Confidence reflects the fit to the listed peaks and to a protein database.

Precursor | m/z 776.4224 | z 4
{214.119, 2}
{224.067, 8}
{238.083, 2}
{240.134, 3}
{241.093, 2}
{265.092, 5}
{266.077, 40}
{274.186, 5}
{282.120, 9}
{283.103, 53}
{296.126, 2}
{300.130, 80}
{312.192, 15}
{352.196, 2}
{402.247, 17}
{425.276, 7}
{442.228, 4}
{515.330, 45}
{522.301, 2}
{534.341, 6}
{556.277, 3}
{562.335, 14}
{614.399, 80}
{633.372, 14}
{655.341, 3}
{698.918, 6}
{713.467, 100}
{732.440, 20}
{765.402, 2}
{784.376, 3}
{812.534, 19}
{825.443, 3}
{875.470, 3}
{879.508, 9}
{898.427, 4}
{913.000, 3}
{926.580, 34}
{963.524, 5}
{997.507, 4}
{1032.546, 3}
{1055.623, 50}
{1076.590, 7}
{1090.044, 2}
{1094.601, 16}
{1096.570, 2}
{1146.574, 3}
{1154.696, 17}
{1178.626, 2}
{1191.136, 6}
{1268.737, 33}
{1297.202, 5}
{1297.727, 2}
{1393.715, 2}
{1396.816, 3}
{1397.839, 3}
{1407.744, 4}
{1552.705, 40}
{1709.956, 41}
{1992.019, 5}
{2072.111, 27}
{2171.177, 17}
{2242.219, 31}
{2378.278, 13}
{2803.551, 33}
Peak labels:
274.186 → y2
402.247 → y3
515.330 → y4
614.399 → y5
713.467 → y6
812.534 → y7
926.580 → y8
1055.623 → y9
1154.696 → y10
1268.737 → y11
1396.816 → y12
698.918 → y12²⁺
1709.956 → y15
2072.111 → y18
2171.177 → y19
2242.219 → y20
1297.202 → y23²⁺
2803.551 → y25
300.130 → b3
1178.626 → b11
1393.715 → b13
282.120 → b3-H2O
283.103 → b3-NH3
214.119 → int NV
312.192 → int PIT
352.196 → int TLH
425.276 → int PITL
442.228 → int PSEK
556.277 → int PSEKN
562.335 → int PITLH
633.372 → int PITLHA
655.341 → int PSEKNV
Candidate: NGQPITLHAVFTNPSEKNVENVVVLQVR
Estimated confidence: 99%
Not ruled out: none found
Mods: none
Molecular formula: C137H224N40O42
Calculated mass: 3101.6622 Da
Precursor error: -0.5 ppm
Matched intensity: 77%
Bond coverage: 18 of 27
From protein: Uncharacterized protein (NVIE_003100, A0A060HCP5)
Position in protein: 92-119
Protein's organism: Nitrososphaera viennensis
Neutral mass: 3101.660 Da
Stretches of unproven order: N1-Q3, P4-I5, T6-H8, T12-N13, P14-E16, V27-R28

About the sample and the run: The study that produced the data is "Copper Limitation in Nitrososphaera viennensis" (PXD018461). Taxon: Nitrososphaera viennensis EN76. The peptides result from digestion with trypsin. Measured on Q Exactive Plus. Processing: isotope clusters collapsed and converted to charge 1; other peaks left as measured.